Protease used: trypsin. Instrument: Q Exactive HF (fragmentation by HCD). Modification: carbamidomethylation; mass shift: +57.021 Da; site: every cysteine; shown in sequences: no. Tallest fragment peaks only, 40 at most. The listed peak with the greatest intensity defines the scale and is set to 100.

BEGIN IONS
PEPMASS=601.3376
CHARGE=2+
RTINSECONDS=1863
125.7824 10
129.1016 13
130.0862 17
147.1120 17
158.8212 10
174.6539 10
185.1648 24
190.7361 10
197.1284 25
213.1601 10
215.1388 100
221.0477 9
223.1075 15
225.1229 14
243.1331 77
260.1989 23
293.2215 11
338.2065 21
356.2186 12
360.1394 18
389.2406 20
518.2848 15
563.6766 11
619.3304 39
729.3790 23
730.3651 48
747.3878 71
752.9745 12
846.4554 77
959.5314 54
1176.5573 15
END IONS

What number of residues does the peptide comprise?
10 residues.

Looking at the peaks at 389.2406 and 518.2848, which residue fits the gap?
The spacing of 129.0442 matches glutamate (E), whose residue mass is 129.0426.

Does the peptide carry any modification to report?
No modification to report.

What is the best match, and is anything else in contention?
ELLVQTEELK - 99%

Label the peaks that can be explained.
215.1388 → a2
243.1331 → b2
846.4554 → y7
747.3878 → y6
959.5314 → y8
730.3651 → y6-NH3
619.3304 → y5
185.1648 → internal LV-CO
729.3790 → y6-H2O
260.1989 → y2
338.2065 → b3-H2O
389.2406 → y3
360.1394 → internal TEE
147.1120 → y1
130.0862 → y1-NH3
518.2848 → y4
225.1229 → b2-H2O
129.1016 → y1-H2O
356.2186 → b3
213.1601 → internal LV

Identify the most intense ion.
The ion a2 accounts for m/z 215.1388: the first 2 residues (EL), charge 1+, minus CO.

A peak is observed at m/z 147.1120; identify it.
The ion y1 gives the peak at m/z 147.1120; it corresponds to the last residue (K), charge 1+.

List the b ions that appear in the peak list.
b2 and b3.

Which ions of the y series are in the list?
y1, y2, y3, y4, y5, y6, y7 and y8.